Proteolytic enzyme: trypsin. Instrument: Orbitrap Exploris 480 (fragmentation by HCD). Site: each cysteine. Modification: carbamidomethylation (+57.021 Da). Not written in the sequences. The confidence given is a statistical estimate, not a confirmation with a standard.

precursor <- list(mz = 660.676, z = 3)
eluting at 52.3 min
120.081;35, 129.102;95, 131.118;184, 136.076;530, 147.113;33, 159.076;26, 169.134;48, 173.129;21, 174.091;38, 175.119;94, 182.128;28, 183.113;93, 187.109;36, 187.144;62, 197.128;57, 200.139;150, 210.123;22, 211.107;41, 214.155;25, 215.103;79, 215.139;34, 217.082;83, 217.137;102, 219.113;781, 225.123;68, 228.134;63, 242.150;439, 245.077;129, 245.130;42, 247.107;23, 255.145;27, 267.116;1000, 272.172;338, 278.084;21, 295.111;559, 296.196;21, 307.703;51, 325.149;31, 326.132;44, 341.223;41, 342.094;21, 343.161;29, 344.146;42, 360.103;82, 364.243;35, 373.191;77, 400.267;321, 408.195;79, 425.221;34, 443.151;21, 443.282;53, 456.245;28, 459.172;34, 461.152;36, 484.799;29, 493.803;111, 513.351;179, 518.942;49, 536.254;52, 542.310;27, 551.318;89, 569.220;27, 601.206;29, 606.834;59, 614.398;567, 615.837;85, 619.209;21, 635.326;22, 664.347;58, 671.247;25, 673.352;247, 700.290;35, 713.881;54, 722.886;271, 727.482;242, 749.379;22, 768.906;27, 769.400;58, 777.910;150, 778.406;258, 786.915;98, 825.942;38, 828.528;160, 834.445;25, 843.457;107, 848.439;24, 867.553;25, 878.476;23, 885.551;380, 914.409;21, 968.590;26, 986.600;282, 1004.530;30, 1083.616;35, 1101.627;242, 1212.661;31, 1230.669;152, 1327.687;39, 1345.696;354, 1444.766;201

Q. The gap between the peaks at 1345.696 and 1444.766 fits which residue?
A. They sit 99.070 apart, and that matches valine (V) (residue mass 99.068).

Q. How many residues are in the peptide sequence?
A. Residues: 17.

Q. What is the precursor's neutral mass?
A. In daltons, 1979.006, from (m/z − 1.00728) × 3.

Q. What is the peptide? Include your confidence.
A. YMLQVDEDTGTITIKPR
Conf.: 0.99

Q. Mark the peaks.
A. 136.076 = imm Y | 159.076 = int. TG | 175.119 = y1 | 187.109 = int. VD-28 | 187.144 = int. TI-28 | 197.128 = int. TI-18 | 200.139 = int. QV-28 | 214.155 = int. LQ-28 | 215.103 = int. VD | 215.139 = int. TI | 217.082 = int. DT | 217.137 = int. ML-28 | 228.134 = int. QV | 242.150 = int. LQ | 245.077 = int. DE | 245.130 = int. ML | 255.145 = y2-17 | 267.116 = a2 | 272.172 = y2 | 295.111 = b2 | 307.703 = y5^2+ | 326.132 = int. VDE-18 | 342.094 = int. DED-18 | 343.161 = int. QVD | 344.146 = int. VDE | 360.103 = int. DED | 364.243 = y6^2+ | 373.191 = int. MLQ | 400.267 = y3 | 408.195 = b3 | 443.282 = y8^2+ | 456.245 = int. LQVD | 459.172 = int. VDED | 461.152 = int. DEDT | 484.799 = y9-18^2+ | 493.803 = y9^2+ | 513.351 = y4 | 536.254 = b4 | 542.310 = y10-18^2+ | 551.318 = y10^2+ | 606.834 = y11-18^2+ | 614.398 = y5 | 615.837 = y11^2+ | 635.326 = b5 | 664.347 = y12-18^2+ | 673.352 = y12^2+ | 713.881 = y13-18^2+ | 722.886 = y13^2+ | 727.482 = y6 | 777.910 = y14-18^2+ | 778.406 = y14-17^2+ | 786.915 = y14^2+ | 828.528 = y7 | 834.445 = y15-18^2+ | 843.457 = y15^2+ | 885.551 = y8 | 968.590 = y9-18 | 986.600 = y9 | 1083.616 = y10-18 | 1101.627 = y10 | 1212.661 = y11-18 | 1230.669 = y11 | 1327.687 = y12-18 | 1345.696 = y12 | 1444.766 = y13

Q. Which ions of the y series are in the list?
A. y1, y2, y3, y4, y5, y6, y7, y8, y9, y10, y11, y12, y13, y14 and y15.